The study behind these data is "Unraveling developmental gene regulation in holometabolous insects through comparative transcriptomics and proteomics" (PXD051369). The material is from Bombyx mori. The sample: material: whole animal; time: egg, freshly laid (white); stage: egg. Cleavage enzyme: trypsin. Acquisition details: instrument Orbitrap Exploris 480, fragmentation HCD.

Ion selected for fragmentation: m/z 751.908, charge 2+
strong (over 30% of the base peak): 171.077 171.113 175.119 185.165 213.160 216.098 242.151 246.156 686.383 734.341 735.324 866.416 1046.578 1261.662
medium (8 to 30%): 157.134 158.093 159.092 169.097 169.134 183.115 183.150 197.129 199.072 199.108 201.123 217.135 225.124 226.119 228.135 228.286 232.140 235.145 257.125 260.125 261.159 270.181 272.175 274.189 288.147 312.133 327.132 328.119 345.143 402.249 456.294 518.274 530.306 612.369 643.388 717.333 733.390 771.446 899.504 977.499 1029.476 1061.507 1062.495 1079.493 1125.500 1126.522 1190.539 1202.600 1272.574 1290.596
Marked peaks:
175.12,y1
274.19,y2
402.25,y4
530.31,y5
643.39,y6
771.45,y7
899.50,y8
1046.58,y9
1261.66,y11
242.15,b2
158.09,y1-NH3
225.12,b2-NH3
228.14,internal GAV
257.13,internal QGA
Peptide call: LQSQFQQLQGAVR, almost certain
PTMs: none
Molecular formula: C65H107N21O20
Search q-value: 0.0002
Neutral mass: 1501.801 Da